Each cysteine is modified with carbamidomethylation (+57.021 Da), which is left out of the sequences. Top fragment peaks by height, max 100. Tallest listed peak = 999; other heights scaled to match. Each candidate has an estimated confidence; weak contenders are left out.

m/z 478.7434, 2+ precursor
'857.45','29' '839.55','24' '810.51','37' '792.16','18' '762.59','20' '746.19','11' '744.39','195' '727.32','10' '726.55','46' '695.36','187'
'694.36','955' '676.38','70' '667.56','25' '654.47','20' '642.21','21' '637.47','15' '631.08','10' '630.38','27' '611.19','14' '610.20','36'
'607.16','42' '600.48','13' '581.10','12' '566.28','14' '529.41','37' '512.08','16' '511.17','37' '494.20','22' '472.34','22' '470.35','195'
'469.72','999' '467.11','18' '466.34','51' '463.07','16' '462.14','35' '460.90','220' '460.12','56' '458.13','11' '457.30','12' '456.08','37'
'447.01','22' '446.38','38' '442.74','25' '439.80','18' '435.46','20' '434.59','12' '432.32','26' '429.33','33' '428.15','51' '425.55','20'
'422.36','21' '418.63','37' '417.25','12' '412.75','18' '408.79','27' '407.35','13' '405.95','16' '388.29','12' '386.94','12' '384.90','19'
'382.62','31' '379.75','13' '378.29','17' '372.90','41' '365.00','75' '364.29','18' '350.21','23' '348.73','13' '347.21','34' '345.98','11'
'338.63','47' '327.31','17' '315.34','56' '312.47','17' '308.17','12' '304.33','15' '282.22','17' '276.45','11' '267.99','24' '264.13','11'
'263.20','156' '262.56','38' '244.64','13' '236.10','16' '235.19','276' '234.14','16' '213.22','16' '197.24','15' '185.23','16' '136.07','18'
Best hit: VYSLM[Oxidation]AEK
Probability correct: 99%
Modified residues: oxidation on M5; Elemental formula: C42H69N9O14S; Monoisotopic mass: 955.4685 Da; Mass error: +3.9 ppm; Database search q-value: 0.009; Source protein: Protein phosphatase 2C, putative (Tb11.03.0390, Q387H4); Residues the ladder does not order: A6-E7
Assignments: {"a2": 235.19, "b2": 263.20, "y3": 347.21, "b3": 350.21, "prec-18^2+": 469.72, "y4": 494.20, "b5": 610.20, "b5 isotope": 611.19, "y6-18": 676.38, "y6": 694.36, "y6 isotope": 695.36, "b7": 810.51, "y7-18": 839.55, "y7": 857.45}

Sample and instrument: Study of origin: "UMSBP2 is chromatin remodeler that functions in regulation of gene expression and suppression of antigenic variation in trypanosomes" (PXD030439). This sample is of Trypanosoma brucei origin. The study examines whether the Trypanosoma brucei zinc-finger protein UMSBP2 acts as a chromatin remodeler. Proteins binding UMSBP2 were captured from cell lysate on an affinity column carrying UMSBP2, eluted with high salt, separated by SDS-PAGE, and gel bands were identified by LC-MS/MS. Sample conditions: material: cell lysate; treatment: affinity pull-down with TbUMSBP2 bait; extract: high-salt eluate, SDS-PAGE gel band, tryptic digest. The enzyme used for digestion was trypsin. Run on LTQ Orbitrap, fragmented with CID. Fragment masses are of low resolution, good to about 0.5 m/z.